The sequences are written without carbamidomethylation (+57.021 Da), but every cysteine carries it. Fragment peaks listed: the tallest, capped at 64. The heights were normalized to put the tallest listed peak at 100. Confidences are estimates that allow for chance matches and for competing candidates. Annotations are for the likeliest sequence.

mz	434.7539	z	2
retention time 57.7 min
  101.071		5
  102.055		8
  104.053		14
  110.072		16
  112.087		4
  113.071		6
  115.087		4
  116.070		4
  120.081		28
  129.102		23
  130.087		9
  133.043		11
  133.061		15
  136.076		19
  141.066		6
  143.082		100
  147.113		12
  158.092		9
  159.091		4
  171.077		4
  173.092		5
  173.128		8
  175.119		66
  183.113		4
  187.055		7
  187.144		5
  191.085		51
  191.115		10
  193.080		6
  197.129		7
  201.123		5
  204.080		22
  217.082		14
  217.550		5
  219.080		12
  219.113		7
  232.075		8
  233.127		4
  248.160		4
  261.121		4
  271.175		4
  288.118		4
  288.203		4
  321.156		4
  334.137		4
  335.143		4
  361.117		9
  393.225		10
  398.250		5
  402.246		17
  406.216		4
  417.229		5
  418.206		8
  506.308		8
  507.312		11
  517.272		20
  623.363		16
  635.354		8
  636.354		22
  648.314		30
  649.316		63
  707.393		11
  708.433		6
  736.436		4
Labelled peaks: none
Best candidate: unknown

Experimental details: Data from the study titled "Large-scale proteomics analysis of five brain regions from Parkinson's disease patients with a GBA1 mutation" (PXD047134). The sample derives from Homo sapiens. Experimental condition: material: brain tissue; clinical group: idiopathic Parkinson's disease. Proteins were proteolysed with trypsin. The instrument was Q Exactive HF, and the fragmentation method was HCD.